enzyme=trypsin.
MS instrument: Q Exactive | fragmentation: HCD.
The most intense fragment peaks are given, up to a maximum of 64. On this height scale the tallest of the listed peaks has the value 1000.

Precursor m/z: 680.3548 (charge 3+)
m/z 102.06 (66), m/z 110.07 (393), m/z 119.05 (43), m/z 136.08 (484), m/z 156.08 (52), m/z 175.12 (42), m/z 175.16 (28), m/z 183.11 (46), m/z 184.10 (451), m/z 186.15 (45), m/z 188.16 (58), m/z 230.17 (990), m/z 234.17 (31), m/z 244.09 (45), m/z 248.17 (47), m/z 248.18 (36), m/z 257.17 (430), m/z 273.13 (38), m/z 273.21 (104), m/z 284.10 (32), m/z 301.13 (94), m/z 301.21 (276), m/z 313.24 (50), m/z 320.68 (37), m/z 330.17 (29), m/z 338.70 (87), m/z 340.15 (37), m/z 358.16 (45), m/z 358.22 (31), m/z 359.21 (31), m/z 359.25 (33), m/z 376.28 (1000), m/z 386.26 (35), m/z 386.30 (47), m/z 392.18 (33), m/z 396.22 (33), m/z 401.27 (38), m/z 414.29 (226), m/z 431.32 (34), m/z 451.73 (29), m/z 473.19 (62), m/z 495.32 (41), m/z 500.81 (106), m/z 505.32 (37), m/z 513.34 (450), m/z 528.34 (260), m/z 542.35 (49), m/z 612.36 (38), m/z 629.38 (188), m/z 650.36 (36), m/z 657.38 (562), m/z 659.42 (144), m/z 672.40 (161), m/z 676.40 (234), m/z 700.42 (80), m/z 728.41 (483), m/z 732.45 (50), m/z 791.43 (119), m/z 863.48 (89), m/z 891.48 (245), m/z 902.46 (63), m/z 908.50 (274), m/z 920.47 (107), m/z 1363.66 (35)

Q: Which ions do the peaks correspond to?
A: y1 = 376.28, y2 = 513.34, y2^2 = 257.17, y3 = 676.40, y3^2 = 338.70, y4 = 791.43, y4^2 = 396.22, y5 = 920.47, b1 = 301.21, b2 = 414.29, b3 = 528.34, b4 = 657.38, b5 = 728.41, b6 = 891.48, b9 = 1363.66, y1-NH3 = 359.25, y2-H2O = 495.32, y5-H2O = 902.46, y5-H2O^2 = 451.73, a1 = 273.21, a2 = 386.30, a4 = 629.38, a5 = 700.42, a6 = 863.48, internal-NE = 244.09, internal-YH-CO = 273.13, internal-YH = 301.13, internal-K[+100.0160]E-CO = 330.17, internal-K[+100.0160]E-H2O = 340.15, internal-K[+100.0160]E = 358.16, internal-YK[+100.0160] = 392.18, internal-K[+100.0160]ED = 473.19, Imm-E = 102.06, Imm-H = 110.07, Imm-Y = 136.08, whole tag = 230.17

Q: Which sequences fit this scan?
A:
* [+229.1629]-AINEAYK[+100.0160]EDYHK[+229.1629] | 90%

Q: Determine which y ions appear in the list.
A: y1, y2, y3, y4 and y5.

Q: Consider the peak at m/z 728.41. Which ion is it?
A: The annotation at m/z 728.41 is b5, which stands for the first 5 residues (AINEA), charge 1+.

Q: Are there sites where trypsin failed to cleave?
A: There are none.

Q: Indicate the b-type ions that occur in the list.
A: b1, b2, b3, b4, b5, b6 and b9.